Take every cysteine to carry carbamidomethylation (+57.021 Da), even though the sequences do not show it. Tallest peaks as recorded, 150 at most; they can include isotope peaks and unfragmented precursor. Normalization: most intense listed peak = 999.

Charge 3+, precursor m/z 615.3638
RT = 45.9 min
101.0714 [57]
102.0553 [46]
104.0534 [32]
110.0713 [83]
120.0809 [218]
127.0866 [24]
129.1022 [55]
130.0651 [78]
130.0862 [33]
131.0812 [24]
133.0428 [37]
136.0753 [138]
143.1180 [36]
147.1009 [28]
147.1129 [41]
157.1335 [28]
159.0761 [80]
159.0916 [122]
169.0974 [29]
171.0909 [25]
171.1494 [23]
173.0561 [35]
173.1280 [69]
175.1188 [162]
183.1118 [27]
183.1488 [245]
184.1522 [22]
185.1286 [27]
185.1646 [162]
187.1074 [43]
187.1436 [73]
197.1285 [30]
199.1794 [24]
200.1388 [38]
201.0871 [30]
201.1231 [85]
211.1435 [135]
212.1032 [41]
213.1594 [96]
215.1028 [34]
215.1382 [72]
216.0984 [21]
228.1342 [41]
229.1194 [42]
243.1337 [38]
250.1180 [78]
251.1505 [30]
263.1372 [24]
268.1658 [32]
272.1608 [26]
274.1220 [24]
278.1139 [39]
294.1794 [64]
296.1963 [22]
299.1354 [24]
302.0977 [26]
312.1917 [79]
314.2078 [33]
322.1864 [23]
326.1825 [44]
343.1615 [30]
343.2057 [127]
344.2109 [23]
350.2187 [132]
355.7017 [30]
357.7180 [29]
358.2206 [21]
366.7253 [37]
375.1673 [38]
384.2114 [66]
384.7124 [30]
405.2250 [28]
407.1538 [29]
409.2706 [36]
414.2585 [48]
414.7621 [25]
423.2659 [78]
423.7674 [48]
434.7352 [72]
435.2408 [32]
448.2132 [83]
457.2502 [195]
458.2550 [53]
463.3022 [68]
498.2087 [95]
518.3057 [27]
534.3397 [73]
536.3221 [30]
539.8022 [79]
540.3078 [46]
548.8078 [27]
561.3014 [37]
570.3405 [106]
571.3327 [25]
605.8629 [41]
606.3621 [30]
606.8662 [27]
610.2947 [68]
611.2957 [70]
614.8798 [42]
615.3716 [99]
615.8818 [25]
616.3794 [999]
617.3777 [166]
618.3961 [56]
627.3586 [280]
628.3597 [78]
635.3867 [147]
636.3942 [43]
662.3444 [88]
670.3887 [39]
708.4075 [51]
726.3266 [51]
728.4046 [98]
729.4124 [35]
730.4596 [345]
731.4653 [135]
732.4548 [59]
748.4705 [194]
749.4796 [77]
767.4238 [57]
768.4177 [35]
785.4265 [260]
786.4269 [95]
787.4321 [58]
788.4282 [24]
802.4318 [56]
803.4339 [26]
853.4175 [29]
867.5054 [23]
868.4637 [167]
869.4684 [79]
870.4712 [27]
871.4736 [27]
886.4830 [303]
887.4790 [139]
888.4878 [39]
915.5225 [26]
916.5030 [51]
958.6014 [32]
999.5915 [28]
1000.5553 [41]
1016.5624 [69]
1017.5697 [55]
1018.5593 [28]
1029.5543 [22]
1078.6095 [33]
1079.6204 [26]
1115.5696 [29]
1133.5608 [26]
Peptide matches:
#1 LVHLATIPITGTGINPAR - 75%
#2 IVHLATIPITGTGINPAR - 25%
Leucine and isoleucine cannot be told apart here.
Neutral mass: 1843.070 Da
Fragment annotation, taking the likeliest candidate: 730.46 = b_7-H2O; 627.36 = y_6; 785.43 = y_8; 183.15 = internal IP-CO; 457.25 = y_4; 748.47 = b_7; 868.46 = y_9-H2O; 175.12 = y_1; 185.16 = a_2; 635.39 = b_6; 211.14 = internal IP; 731.47 = b_7-H2O+i; 350.22 = b_3; 343.21 = y_3; 570.34 = y_5; 728.40 = y_7; 213.16 = b_2; 786.43 = y_8+i; 110.07 = imm H; 159.08 = internal TG; 539.80 = y_11-H2O(2+); 312.19 = internal TIP; 869.47 = y_9-H2O+i; 423.27 = b_8(2+); 628.36 = y_6+i; 749.48 = b_7+i; 187.14 = internal TI-CO; 534.34 = b_5; 215.14 = internal TI; 434.74 = y_9-H2O(2+); 463.30 = b_4; 384.21 = y_8-H2O(2+); 294.18 = internal TIP-H2O; 787.43 = y_8+2i; 458.26 = y_4+i; 423.77 = b_8(2+)+i; 414.26 = b_8-H2O(2+); 540.31 = y_11-H2O(2+)+i; 326.18 = y_3-NH3; 636.39 = b_6+i; 212.10 = internal NP; 228.13 = internal IN; 200.14 = internal IN-CO; 729.41 = y_7+i; 435.24 = y_9-H2O(2+)+i; 958.60 = b_9; 384.71 = y_8-H2O(2+)+i; 355.70 = y_7-H2O(2+); 197.13 = internal TI-H2O; 251.15 = internal HL; 169.10 = internal PA; 157.13 = internal LA-CO; 870.47 = y_9-H2O+2i; 548.81 = y_11(2+); 185.13 = internal LA; 871.47 = y_9-H2O+3i; 272.16 = internal ITG; 414.76 = b_8-H2O(2+)+i; 131.08 = internal TG-CO; 788.43 = y_8+3i; 322.19 = internal HLA; 344.21 = y_3+i; 184.15 = internal IP-CO+i; 216.10 = internal GTG

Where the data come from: The sample under study is from Arabidopsis thaliana. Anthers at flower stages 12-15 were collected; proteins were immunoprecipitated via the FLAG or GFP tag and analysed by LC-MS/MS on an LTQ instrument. Sample details: material: anthers; time: flower stage 12-15; genotype: QQS overexpression (35S:QQS-GFP); extract: anti-GFP immunoprecipitation. The protease here was trypsin. Instrument = LTQ; fragmentation = HCD.